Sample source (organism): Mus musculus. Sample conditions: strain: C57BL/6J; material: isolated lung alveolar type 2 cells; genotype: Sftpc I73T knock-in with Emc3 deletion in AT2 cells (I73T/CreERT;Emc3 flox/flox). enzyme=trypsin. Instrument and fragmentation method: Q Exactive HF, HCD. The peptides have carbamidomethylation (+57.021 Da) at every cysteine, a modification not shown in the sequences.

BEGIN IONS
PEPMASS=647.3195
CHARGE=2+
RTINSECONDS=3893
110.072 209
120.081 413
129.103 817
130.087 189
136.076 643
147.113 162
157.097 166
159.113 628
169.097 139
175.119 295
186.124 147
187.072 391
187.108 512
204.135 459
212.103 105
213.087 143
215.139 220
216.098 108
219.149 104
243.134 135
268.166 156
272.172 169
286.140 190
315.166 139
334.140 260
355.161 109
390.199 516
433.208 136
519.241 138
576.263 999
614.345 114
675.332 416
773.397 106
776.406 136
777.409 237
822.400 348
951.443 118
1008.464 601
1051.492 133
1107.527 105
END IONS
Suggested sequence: VSVGEFVGEGEGK [99%]
Chemical formula: C56H88N14O21
Precursor mass error: -0.3 ppm
Intensity explained: 73%
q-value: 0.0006
Ions assigned: 120.081 F immonium | 129.103 y1-H2O | 130.087 y1-NH3 | 147.113 y1 | 157.097 int. VG | 159.113 a2 | 169.097 b2-H2O | 186.124 y2-H2O | 187.072 int. GE | 187.108 b2 | 204.135 y2 | 268.166 b3-H2O | 286.140 int. VGE | 315.166 y3-H2O | 334.140 int. GEF | 390.199 y4 | 433.208 int. VGEF | 519.241 y5 | 576.263 y6 | 675.332 y7 | 822.400 y8 | 951.443 y9 | 1008.464 y10 | 1107.527 y11